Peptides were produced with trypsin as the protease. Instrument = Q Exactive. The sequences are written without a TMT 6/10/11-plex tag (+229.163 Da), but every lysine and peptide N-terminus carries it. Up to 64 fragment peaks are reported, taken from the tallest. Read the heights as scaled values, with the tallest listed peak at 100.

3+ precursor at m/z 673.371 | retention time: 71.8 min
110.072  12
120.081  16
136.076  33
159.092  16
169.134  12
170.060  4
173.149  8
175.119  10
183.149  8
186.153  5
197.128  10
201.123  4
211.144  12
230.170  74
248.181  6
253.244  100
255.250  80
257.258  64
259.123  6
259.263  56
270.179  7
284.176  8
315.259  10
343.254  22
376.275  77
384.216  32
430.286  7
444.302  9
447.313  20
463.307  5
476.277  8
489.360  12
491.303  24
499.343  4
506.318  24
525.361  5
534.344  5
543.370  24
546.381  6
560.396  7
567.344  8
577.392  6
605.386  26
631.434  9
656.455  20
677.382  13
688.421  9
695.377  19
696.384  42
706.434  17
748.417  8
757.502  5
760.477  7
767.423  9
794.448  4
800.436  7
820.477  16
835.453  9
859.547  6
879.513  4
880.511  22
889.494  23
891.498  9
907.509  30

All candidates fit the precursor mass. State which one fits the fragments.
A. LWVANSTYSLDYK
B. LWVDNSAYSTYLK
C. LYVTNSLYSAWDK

C, namely LYVTNSLYSAWDK. A count of matched b and y ions gives 2 for A, 3 for B and 11 for C.

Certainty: very strong
Fragment assignments: 136.076 immonium Y, 159.092 immonium W, 230.170 intact tag, 315.259 a1, 343.254 b1, 376.275 y1, 491.303 y2, 506.318 b2, 577.392 a3, 605.386 b3, 677.382 y3, 688.421 b4-H2O, 706.434 b4, 748.417 y4, 820.477 b5, 835.453 y5, 879.513 a6, 889.494 b6-H2O, 907.509 b6